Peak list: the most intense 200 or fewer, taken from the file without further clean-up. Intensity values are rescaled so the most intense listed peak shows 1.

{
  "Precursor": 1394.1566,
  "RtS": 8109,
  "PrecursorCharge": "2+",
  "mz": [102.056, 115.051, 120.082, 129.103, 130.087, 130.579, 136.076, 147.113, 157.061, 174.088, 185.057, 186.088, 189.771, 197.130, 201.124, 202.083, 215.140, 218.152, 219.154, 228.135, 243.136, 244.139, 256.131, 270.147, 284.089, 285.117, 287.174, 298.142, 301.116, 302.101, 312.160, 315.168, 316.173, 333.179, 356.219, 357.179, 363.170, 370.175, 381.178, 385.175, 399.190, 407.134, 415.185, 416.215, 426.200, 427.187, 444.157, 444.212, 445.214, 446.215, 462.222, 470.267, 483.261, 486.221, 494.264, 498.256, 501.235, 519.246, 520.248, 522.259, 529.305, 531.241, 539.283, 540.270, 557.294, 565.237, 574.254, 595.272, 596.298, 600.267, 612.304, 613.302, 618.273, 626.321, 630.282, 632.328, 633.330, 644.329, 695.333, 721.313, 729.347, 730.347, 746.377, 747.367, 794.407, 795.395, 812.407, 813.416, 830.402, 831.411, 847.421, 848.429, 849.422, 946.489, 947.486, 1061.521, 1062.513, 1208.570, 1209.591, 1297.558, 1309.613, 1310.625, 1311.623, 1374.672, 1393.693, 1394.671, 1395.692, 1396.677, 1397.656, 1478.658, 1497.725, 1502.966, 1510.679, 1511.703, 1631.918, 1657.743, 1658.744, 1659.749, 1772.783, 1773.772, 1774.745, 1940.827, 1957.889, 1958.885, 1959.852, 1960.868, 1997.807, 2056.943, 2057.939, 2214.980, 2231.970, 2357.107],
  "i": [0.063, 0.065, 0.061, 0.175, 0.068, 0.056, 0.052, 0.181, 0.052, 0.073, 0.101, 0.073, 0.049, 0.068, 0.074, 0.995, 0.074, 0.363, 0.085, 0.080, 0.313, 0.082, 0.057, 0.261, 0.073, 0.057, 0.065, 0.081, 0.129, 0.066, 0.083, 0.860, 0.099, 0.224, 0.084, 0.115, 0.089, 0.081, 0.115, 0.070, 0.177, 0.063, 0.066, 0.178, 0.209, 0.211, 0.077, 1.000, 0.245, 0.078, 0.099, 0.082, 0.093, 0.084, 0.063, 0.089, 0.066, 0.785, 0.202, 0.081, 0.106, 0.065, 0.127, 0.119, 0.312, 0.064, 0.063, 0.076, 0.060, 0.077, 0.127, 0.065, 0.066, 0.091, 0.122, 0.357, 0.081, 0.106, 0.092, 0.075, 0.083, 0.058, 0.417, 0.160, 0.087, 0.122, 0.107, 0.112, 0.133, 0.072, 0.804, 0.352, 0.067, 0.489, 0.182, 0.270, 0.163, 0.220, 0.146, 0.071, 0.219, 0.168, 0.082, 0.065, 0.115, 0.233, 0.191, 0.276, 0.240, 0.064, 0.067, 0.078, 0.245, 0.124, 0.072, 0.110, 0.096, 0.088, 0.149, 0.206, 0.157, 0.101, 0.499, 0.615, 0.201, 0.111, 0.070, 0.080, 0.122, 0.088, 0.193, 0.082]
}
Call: SNLEISSVGQDFNSTFDVTNLGEDAK
Reliability: 0.99
Runners-up: none in contention
Formula: C118H183N31O47; Calculated monoisotopic mass: 2786.2883 Da; Share of listed intensity explained: 70%; Bond coverage: 21 of 25; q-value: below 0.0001; Taxon: Candida albicans; Neutral mass: 2786.299 Da; Residues the ladder does not order: S1-N2, G9-Q10, D11-N13
Annotated peaks:
147.113	y1
218.152	y2
333.179	y3
462.222	y4
519.246	y5
632.328	y6
746.377	y7
847.421	y8
946.489	y9
1061.521	y10
1208.570	y11
1309.613	y12
1396.677	y13
1772.783	y16
1957.889	y18
2056.943	y19
202.083	b2
315.168	b3
444.212	b4
557.294	b5
644.329	b6
1478.658	b14
129.103	y1-H2O
130.087	y1-NH3
201.124	y2-NH3
501.235	y5-H2O
729.347	y7-NH3
830.402	y8-NH3
1940.827	y18-NH3
185.057	b2-NH3
298.142	b3-NH3
426.200	b4-H2O
427.187	b4-NH3
539.283	b5-H2O
540.270	b5-NH3
626.321	b6-H2O
812.407	b8-H2O
813.416	b8-NH3
174.088	a2
287.174	a3
416.215	a4
186.088	int GQ
215.140	int LE-CO
228.135	int NL
243.136	int LE
284.089	int GED-H2O
301.116	int GQD
302.101	int GED
356.219	int LEI
357.179	int NLE
415.185	int LGED
470.267	int NLEI
102.056	imm E
120.082	imm F
219.154	y2 13C
244.139	int LE 13C
316.173	b3 13C
445.214	b4 13C
446.215	b4 13C2
520.248	y5 13C
633.330	y6 13C
730.347	y7-NH3 13C
831.411	y8-NH3 13C
848.429	y8 13C
947.486	y9 13C
1310.625	y12 13C
1311.623	y12 13C2
1773.772	y16 13C
1958.885	y18 13C
2057.939	y19 13C

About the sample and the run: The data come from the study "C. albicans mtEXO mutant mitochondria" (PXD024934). The sample material stems from Candida albicans. Sample conditions: material: isolated mitochondria; extract: FASP trypsin digest. Enzyme: trypsin. Recorded with HCD fragmentation (instrument: LTQ Orbitrap Elite).